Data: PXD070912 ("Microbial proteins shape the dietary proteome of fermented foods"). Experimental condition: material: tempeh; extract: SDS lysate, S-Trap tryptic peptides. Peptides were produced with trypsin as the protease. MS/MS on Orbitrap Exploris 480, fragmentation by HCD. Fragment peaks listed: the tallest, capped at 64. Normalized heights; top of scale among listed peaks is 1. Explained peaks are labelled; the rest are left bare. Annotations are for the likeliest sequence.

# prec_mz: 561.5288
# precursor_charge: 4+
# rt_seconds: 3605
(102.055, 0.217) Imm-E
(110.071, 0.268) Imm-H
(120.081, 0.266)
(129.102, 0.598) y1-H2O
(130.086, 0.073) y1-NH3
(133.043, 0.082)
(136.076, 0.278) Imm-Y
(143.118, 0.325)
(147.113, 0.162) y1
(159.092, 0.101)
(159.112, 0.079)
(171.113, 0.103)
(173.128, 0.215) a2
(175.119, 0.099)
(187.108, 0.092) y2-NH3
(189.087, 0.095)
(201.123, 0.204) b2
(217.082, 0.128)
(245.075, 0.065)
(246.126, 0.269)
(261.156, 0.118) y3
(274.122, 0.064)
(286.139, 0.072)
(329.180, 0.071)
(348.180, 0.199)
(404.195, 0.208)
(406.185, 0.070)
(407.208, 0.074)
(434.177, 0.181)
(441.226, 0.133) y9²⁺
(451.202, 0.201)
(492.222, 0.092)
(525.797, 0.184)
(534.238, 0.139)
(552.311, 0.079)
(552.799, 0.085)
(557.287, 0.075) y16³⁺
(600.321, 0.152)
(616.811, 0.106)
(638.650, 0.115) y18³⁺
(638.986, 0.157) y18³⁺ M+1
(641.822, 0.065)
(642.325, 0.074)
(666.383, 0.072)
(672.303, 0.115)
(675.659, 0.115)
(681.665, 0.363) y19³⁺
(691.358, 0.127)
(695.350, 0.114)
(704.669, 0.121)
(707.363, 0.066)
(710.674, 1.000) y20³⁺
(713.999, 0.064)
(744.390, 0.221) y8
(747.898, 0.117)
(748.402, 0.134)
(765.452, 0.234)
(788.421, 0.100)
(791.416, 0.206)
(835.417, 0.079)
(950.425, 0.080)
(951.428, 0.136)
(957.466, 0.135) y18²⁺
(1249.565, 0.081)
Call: LSEDEAVRVAYEHGSPLEGGK (0.90)
Elemental formula: C96H151N27O35 | Calculated monoisotopic mass: 2242.0866 Da | Precursor mass error: -0.2 ppm | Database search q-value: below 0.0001 | Neutral mass: 2242.086 Da | Residues whose order the peaks leave open: D4-E5, A6-E12, G14-E18